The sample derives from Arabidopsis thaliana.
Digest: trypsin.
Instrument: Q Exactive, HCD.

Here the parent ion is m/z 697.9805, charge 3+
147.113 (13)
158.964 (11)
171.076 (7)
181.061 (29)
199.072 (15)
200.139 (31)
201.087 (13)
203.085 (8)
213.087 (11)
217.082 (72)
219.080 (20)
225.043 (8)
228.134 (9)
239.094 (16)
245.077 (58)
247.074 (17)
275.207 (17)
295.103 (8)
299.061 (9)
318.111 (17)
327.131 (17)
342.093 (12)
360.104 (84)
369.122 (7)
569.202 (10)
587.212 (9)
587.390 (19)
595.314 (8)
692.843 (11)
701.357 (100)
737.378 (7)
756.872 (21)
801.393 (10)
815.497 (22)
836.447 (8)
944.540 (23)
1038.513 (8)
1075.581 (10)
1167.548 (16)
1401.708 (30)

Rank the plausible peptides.
DEDMAEPDNMEIDAQIKK (prob. 99%)

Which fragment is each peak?
701.36 [y12^2], 360.10 [b3], 217.08 [a2], 245.08 [b2], 1401.71 [y12], 944.54 [y8], 815.50 [y7], 756.87 [y13-18^2], 219.08 [int. DM-28], 587.39 [y5], 318.11 [int. DMA], 247.07 [int. DM], 275.21 [y2], 327.13 [int. PDN], 147.11 [y1], 201.09 [int. AE], 342.09 [b3-18], 692.84 [y12-17^2], 213.09 [int. PD], 1075.58 [y9], 801.39 [y14^2], 587.21 [int. PDNME], 203.09 [int. MA], 595.31 [y10^2]